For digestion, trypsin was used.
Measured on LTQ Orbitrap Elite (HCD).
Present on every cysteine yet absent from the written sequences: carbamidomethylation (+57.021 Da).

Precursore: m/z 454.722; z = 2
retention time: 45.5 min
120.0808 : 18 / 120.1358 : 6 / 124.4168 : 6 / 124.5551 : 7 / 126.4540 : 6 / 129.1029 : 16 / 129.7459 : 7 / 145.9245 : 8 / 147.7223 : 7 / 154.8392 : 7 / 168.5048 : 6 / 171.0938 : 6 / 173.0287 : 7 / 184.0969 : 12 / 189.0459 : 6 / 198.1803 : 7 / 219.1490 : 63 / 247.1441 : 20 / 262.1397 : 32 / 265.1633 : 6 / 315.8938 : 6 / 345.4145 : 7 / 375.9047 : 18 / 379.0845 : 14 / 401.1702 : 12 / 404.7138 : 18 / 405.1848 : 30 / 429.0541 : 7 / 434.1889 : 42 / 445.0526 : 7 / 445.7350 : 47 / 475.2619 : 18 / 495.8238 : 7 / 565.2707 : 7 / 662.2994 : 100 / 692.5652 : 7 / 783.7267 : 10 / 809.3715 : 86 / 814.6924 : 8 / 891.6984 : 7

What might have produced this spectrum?
VFK[Succinyl]GDDK
Estimated probability: 98%
Not ruled out: n/a

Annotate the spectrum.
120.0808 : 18 immonium F / 120.1358 : 6 ? / 124.4168 : 6 ? / 124.5551 : 7 ? / 126.4540 : 6 ? / 129.1029 : 16 y(1)-H2O / 129.7459 : 7 ? / 145.9245 : 8 ? / 147.7223 : 7 ? / 154.8392 : 7 ? / 168.5048 : 6 ? / 171.0938 : 6 ? / 173.0287 : 7 ? / 184.0969 : 12 ? / 189.0459 : 6 ? / 198.1803 : 7 ? / 219.1490 : 63 a(2) / 247.1441 : 20 b(2) / 262.1397 : 32 y(2) / 265.1633 : 6 ? / 315.8938 : 6 ? / 345.4145 : 7 ? / 375.9047 : 18 ? / 379.0845 : 14 ? / 401.1702 : 12 int K[Succinyl]GD / 404.7138 : 18 ? / 405.1848 : 30 y(6)++ / 429.0541 : 7 ? / 434.1889 : 42 y(4) / 445.0526 : 7 ? / 445.7350 : 47 ? / 475.2619 : 18 ? / 495.8238 : 7 ? / 565.2707 : 7 ? / 662.2994 : 100 y(5) / 692.5652 : 7 ? / 783.7267 : 10 ? / 809.3715 : 86 y(6) / 814.6924 : 8 ? / 891.6984 : 7 ?

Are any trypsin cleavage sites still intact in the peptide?
Zero.

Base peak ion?
m/z 662.2994, ion y(5), the last 5 residues (KGDDK), charge 1+.

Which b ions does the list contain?
b2.

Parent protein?
NADH-cytochrome b5 reductase 2 (MCR1, P36060), residues 46 to 52.